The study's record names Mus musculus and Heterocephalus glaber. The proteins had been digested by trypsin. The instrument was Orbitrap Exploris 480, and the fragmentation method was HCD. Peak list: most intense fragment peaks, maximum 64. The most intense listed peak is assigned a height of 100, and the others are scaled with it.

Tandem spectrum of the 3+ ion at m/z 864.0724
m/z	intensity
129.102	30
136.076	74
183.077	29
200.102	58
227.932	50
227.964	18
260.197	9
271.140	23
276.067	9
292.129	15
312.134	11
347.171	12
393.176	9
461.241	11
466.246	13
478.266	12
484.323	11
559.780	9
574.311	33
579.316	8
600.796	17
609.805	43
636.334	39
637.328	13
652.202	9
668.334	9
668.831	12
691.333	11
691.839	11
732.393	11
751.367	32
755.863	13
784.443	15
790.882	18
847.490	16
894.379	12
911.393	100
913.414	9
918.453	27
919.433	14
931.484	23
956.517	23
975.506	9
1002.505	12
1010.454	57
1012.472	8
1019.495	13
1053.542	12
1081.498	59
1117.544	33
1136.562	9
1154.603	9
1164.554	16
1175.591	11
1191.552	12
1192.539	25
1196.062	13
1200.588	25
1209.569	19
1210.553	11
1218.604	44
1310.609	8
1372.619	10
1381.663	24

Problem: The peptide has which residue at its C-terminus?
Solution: It is leucine or isoleucine (L/I).

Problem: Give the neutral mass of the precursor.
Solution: Neutral mass = 3 × (m/z − 1.00728) = 2589.195 Da.

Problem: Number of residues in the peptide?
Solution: Residue count: 22.

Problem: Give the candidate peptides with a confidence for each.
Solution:
1. AQAFRPLM[+15.9949]ADTYQAVC[+57.0215]DGTW[+31.9898]KL, 90%

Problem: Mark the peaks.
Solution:
mz,ion
260.197,y2+ +KL
478.266,y3+ +W[+31.9898]
579.316,y4+ +T
636.334,y5+ +G
751.367,y6+ +D
911.393,y7+ +C[+57.0215]
1010.454,y8+ +V
1081.498,y9+ +A
1209.569,y10+ +Q
1372.619,y11+ +Y
1196.062,y20++
200.102,b2+ +AQ
271.140,b3+ +A
574.311,b5+ +FR
784.443,b7+ +PL
931.484,b8+ +M[+15.9949]
466.246,b8++
1117.544,b10+ +AD
1218.604,b11+ +T
609.805,b11++
1381.663,b12+ +Y
691.333,b12++
790.882,b14++ +QA
461.241,y3-NH3+
894.379,y7-NH3+
1191.552,y10-H2O+
1192.539,y10-NH3+
183.077,b2-NH3+
1053.542,b10-CH4SO+
1154.603,b11-CH4SO+
1200.588,b11-H2O+
600.796,b11-H2O++
276.067,int(C[+57.0215]D)
292.129,int(YQ)
347.171,int(W[+31.9898]K)
393.176,int(TYQ)
136.076,Imm-Y
691.839,b12++ iso1

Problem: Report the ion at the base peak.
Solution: m/z 911.393, ion y7+, the last 7 residues (CDGTWKL), charge 1+.

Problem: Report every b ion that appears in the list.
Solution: b2, b3, b5, b7, b8, b10, b11, b12 and b14.

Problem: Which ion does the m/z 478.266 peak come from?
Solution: Identity of m/z 478.266: y3+ - the last 3 residues (WKL), charge 1+.